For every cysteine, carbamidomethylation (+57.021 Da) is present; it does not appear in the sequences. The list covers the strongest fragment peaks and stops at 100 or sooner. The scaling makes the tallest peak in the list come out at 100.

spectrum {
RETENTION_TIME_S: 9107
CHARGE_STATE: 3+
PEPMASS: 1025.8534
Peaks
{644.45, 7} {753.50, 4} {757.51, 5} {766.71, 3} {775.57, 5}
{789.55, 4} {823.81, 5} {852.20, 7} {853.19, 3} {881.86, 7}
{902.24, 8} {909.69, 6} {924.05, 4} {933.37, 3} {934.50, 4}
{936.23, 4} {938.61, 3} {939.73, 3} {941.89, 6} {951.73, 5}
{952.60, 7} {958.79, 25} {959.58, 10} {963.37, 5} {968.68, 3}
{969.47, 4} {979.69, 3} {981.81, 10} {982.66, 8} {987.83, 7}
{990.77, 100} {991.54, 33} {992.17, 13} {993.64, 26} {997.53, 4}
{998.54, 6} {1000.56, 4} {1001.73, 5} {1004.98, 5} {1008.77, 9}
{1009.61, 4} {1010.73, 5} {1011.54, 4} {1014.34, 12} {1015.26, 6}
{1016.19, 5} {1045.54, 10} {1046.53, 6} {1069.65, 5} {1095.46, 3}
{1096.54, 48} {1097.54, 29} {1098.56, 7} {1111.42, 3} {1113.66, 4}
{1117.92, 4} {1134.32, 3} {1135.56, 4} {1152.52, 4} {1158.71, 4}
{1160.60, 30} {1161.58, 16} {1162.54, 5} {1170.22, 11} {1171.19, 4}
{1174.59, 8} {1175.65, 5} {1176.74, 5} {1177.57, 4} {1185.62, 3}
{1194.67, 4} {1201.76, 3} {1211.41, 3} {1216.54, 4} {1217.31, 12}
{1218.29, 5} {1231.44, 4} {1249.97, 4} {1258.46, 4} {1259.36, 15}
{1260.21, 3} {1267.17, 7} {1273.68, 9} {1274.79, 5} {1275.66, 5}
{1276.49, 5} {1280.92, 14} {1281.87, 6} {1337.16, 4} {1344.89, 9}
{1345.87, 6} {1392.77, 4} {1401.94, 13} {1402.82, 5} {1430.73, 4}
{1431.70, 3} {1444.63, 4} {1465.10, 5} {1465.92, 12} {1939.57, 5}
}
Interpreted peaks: {"y(5)": 644.45, "y(6)": 757.51, "y(8)": 1000.56, "y(9)": 1160.60, "y(10)": 1259.36, "y(12)": 1430.73, "y(17)++": 990.77, "b(8)": 997.53, "b(9)": 1096.54, "b(17)++": 958.79, "b(22)++": 1280.92, "b(23)++": 1344.89, "b(9) iso1": 1097.54, "y(9) iso1": 1161.58, "y(10) iso1": 1260.21, "y(12) iso1": 1431.70}
Proposed peptides:
  LHIYPDEEVPPEIIGNVCDQIQQIQK (confident)
PTMs: only the fixed ones
Chemical formula: C136H215N35O44S
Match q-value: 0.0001

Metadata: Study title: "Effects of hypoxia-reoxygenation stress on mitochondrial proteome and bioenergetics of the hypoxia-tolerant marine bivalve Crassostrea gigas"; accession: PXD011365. Sample source (organism): Magallana gigas. Conditions of this sample: material: gill mitochondria; extract: phosphoprotein-enriched mitochondrial proteins. Cleavage enzyme: trypsin. The technique used to fragment the peptides was CID. Fragment tolerance: 0.5 m/z.